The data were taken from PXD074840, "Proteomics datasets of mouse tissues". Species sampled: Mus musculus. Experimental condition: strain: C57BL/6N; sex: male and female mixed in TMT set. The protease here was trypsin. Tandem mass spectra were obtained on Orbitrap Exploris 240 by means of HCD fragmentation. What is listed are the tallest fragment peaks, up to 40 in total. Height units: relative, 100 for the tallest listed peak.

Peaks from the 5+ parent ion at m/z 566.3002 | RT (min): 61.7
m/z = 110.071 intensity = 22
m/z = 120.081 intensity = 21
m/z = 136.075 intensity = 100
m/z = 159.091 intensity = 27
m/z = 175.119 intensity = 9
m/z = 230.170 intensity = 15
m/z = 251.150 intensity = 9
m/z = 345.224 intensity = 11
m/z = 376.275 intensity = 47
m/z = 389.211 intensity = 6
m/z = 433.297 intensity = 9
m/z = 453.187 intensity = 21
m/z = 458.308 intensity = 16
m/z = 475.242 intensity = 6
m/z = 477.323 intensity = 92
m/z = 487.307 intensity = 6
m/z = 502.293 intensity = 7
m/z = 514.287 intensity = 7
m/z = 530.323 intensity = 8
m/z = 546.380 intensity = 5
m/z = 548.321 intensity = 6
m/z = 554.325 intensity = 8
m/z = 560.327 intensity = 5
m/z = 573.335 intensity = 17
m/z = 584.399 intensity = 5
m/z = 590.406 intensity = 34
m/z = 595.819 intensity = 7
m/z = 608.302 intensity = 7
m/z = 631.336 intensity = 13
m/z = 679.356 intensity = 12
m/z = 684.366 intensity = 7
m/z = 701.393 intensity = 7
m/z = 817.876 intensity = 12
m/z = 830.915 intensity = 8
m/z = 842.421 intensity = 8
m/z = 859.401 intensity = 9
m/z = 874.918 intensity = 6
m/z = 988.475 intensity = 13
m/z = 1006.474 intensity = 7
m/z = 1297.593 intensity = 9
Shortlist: {"WEHLIYQFGGHHELIDYVITK[TMT6plex]": "highly likely"}
PTMs: a TMT 6/10/11-plex tag on K21
Elemental formula: C132[13C]4H196N31[15N]O34
Error: -1.8 ppm
Intensity explained: 67%
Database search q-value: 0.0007
Protein's organism: Mus musculus
Precursor neutral mass: 2826.465 Da
Identified fragments:
m/z = 110.071 intensity = 22 ion = immonium H
m/z = 120.081 intensity = 21 ion = immonium F
m/z = 136.075 intensity = 100 ion = immonium Y
m/z = 159.091 intensity = 27 ion = immonium W
m/z = 175.119 intensity = 9 ion = ?
m/z = 230.170 intensity = 15 ion = intact tag
m/z = 251.150 intensity = 9 ion = HL internal
m/z = 345.224 intensity = 11 ion = ?
m/z = 376.275 intensity = 47 ion = y_1
m/z = 389.211 intensity = 6 ion = ?
m/z = 433.297 intensity = 9 ion = ?
m/z = 453.187 intensity = 21 ion = b_3
m/z = 458.308 intensity = 16 ion = ?
m/z = 475.242 intensity = 6 ion = ?
m/z = 477.323 intensity = 92 ion = y_2
m/z = 487.307 intensity = 6 ion = ?
m/z = 502.293 intensity = 7 ion = ?
m/z = 514.287 intensity = 7 ion = ?
m/z = 530.323 intensity = 8 ion = ?
m/z = 546.380 intensity = 5 ion = ?
m/z = 548.321 intensity = 6 ion = ?
m/z = 554.325 intensity = 8 ion = ?
m/z = 560.327 intensity = 5 ion = ?
m/z = 573.335 intensity = 17 ion = ?
m/z = 584.399 intensity = 5 ion = ?
m/z = 590.406 intensity = 34 ion = y_3
m/z = 595.819 intensity = 7 ion = ?
m/z = 608.302 intensity = 7 ion = ?
m/z = 631.336 intensity = 13 ion = ?
m/z = 679.356 intensity = 12 ion = b_5
m/z = 684.366 intensity = 7 ion = ?
m/z = 701.393 intensity = 7 ion = ?
m/z = 817.876 intensity = 12 ion = b_13++
m/z = 830.915 intensity = 8 ion = ?
m/z = 842.421 intensity = 8 ion = b_6
m/z = 859.401 intensity = 9 ion = ?
m/z = 874.918 intensity = 6 ion = ?
m/z = 988.475 intensity = 13 ion = b_16++
m/z = 1006.474 intensity = 7 ion = ?
m/z = 1297.593 intensity = 9 ion = ?